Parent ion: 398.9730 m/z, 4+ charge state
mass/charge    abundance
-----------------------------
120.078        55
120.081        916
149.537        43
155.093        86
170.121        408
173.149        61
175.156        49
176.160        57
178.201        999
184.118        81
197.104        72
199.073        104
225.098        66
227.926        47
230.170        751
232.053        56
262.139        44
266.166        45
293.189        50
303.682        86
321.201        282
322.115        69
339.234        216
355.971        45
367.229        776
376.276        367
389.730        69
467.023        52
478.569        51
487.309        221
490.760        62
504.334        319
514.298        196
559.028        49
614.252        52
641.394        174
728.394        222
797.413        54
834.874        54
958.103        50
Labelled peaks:
* 376.276 = y1 +K[TMT6plex]
* 504.334 = y2 +Q
* 641.394 = y3 +H
* 321.201 = y3++
* 389.730 = y4++ +H
* 490.760 = y6++ +DS
* 367.229 = b1 +[TMT6plex]-H
* 184.118 = b1++
* 514.298 = b2 +F
* 728.394 = b4 +VD
* 487.309 = y2-NH3
* 797.413 = b5-H2O
* 339.234 = a1
* 197.104 = int(SH-CO)
* 225.098 = int(SH)
* 120.081 = immonium F
* 230.170 = whole tag
Likeliest peptide: [TMT6plex]-HFVDSHHQK[TMT6plex], probability 99%
Mods: a TMT 6/10/11-plex tag on the N-terminus and a TMT 6/10/11-plex tag on K9
Mass error: +0.2 ppm
Share of listed intensity explained: 65%
Bond coverage: 8 of 8
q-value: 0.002
Taxon: Mus musculus

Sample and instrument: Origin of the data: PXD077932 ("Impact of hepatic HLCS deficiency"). Sample source (organism): Mus musculus. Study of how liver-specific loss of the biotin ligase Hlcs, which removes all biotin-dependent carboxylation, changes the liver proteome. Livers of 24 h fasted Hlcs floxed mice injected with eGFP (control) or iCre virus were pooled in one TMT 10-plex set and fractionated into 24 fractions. Sample details: run type: fraction series; material: liver; genotype: Hlcs floxed; time: 24 h fasted; tmt mix: eGFP-injected control and iCre-injected Hlcs liver knockout; fraction: 4. Proteins were cut into peptides with trypsin. The spectra come from Orbitrap Fusion Lumos, and fragmentation was by HCD.